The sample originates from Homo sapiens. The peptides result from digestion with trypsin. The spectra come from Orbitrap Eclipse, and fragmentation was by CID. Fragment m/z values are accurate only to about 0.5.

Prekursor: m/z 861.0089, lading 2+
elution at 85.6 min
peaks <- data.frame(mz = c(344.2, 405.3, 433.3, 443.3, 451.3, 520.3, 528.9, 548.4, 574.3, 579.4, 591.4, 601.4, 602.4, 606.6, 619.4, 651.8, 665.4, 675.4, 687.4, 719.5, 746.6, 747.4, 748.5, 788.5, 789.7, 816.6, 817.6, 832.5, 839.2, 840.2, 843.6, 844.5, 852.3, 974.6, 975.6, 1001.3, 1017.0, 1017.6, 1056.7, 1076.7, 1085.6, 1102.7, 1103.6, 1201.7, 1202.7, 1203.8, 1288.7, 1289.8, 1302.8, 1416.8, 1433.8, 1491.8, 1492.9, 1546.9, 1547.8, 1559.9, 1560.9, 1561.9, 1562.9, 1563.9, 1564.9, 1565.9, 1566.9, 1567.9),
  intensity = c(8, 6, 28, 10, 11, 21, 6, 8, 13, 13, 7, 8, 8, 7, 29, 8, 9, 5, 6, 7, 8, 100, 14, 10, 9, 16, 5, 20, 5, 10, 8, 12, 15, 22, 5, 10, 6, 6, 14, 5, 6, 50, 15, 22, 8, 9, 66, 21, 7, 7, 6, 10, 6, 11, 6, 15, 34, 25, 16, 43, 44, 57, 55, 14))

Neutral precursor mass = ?
The expression (m/z − 1.00728) × 2 evaluates to 1720.003 Da.

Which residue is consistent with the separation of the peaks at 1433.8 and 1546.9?
A difference of 113.1 is observed; it matches leucine or isoleucine (L/I), residue mass 113.1.

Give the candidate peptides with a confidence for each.
[TMTpro]-QSVQIPVFVMIR (confidence 0.99)

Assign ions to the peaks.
[(405.3, "a1"), (433.3, "b1"), (520.3, "b2"), (591.4, "a3"), (601.4, "b3-18"), (619.4, "b3"), (665.4, "y5"), (719.5, "a4"), (747.4, "b4"), (748.5, "b4 M+1"), (832.5, "a5"), (843.6, "b5-17"), (844.5, "y7-17"), (852.3, "parent-18^2"), (974.6, "y8"), (975.6, "y8 M+1"), (1056.7, "b7"), (1085.6, "y9-17"), (1102.7, "y9"), (1103.6, "y9 M+1"), (1201.7, "y10"), (1202.7, "y10 M+1"), (1203.8, "b8"), (1288.7, "y11"), (1289.8, "y11 M+1"), (1302.8, "b9"), (1416.8, "b10-17"), (1433.8, "b10"), (1546.9, "b11"), (1547.8, "b11 M+1")]

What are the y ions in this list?
y5, y8, y9, y10 and y11.

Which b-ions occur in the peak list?
b1, b2, b3, b4, b7, b8, b9, b10 and b11.